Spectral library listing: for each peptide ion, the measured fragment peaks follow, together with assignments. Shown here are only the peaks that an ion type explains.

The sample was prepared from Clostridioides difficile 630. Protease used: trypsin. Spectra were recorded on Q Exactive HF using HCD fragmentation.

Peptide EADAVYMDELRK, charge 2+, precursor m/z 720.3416
```
102.06:5 a1
129.10:5 y1-18
130.09:2 y1-17
136.08:12 imm Y
143.12:5 internal AV-28
171.11:2 internal AV
173.09:11 a2
183.08:14 b2-18
187.07:9 internal AD
201.09:6 b2
258.11:7 internal ADA
286.14:4 internal DAV
298.10:35 b3-18
303.21:5 y2
316.11:23 b3
357.18:4 internal ADAV
359.16:5 a4
369.14:24 b4-18
387.15:24 b4
416.30:11 y3
458.22:5 a5
468.21:6 b5-18
477.74:6 y7(2+)
486.22:5 b5
527.27:2 y8(2+)
545.34:14 y4
562.79:2 y9(2+)
620.31:2 y10(2+)
660.37:16 y5
711.34:4 parent-18(2+)
791.41:37 y6
936.46:4 y7-18
937.45:5 y7-17
954.47:100 y7
1053.54:29 y8
1124.57:9 y9
1239.60:11 y10
```
Confidence: 0.90

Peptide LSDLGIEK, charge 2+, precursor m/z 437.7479
```
129.10:100 y1-18
130.09:19 y1-17
147.11:30 y1
173.13:35 a2
183.11:6 b2-18
201.12:25 b2
258.15:27 y2-18
276.16:25 y2
286.14:22 internal DLG
298.14:5 b3-18
316.15:11 b3
373.18:20 internal SDLG
389.24:4 y3
446.26:32 y4
458.26:5 a5
486.26:3 b5
559.35:33 y5
674.37:32 y6
743.40:4 y7-18
761.40:79 y7
```
Confidence: 0.99

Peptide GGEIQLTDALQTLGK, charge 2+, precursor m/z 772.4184
```
102.06:15 imm E
115.05:46 b2
129.10:23 y1-18
130.09:9 y1-17
147.11:19 y1
157.13:13 internal AL-28
185.13:20 internal AL
187.07:6 internal GE
187.14:12 internal LT-28
197.13:16 internal LT-18
204.13:26 y2
214.16:6 internal IQ-28
215.14:12 internal LT
216.10:5 a3
242.15:25 internal IQ
244.09:100 b3
300.15:7 internal GEI
317.22:12 y3
329.18:22 a4
339.17:5 b4-18
357.18:27 b4
418.27:31 y4
467.23:4 b5-18
485.23:6 b5
529.29:5 y5-17
546.33:20 y5
585.33:7 y11-18(2+)
659.41:17 y6
730.45:21 y7
845.48:31 y8
946.52:79 y9
1041.59:4 y10-18
1059.61:61 y10
1170.64:25 y11-17
1187.66:25 y11
```
Confidence: 0.99

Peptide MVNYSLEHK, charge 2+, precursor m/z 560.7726
```
104.05:22 imm M
110.07:12 imm H
129.10:48 y1-18
130.09:27 y1-17
136.08:3 imm Y
147.11:67 y1
203.12:100 a2
231.12:17 b2
266.16:14 y2-18
284.17:25 y2
345.16:12 b3
395.21:7 y3-18
413.21:9 y3
526.30:3 y4
613.33:18 y5
776.39:16 y6
873.41:9 y7-17
890.44:39 y7
989.51:5 y8
```
Confidence: 0.90